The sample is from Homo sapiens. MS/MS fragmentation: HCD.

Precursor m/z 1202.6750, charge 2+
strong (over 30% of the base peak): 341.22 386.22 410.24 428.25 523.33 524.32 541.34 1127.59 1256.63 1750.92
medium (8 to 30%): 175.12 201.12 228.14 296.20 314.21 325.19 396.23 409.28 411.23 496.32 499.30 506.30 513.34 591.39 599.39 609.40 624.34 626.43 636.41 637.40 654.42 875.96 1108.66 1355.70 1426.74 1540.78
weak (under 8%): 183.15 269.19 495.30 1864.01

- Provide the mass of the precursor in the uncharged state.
  Neutral mass = 2 × (m/z − 1.00728) = 2403.335 Da.

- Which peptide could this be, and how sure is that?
  SLINLLPINAVEPTSSQQIPNR - confident

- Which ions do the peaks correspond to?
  [(175.12, "y1"), (386.22, "y3"), (499.30, "y4"), (1127.59, "y10"), (1256.63, "y11"), (1355.70, "y12"), (1426.74, "y13"), (1540.78, "y14"), (1750.92, "y16"), (875.96, "y16^2"), (1864.01, "y17"), (201.12, "b2"), (314.21, "b3"), (428.25, "b4"), (541.34, "b5"), (654.42, "b6"), (296.20, "b3-H2O"), (410.24, "b4-H2O"), (411.23, "b4-NH3"), (523.33, "b5-H2O"), (524.32, "b5-NH3"), (636.41, "b6-H2O"), (637.40, "b6-NH3"), (513.34, "a5"), (626.43, "a6"), (228.14, "int(IN)"), (325.19, "int(PIN)"), (341.22, "int(LIN)"), (396.23, "int(PINA)"), (495.30, "int(PINAV)"), (624.34, "int(PINAVE)")]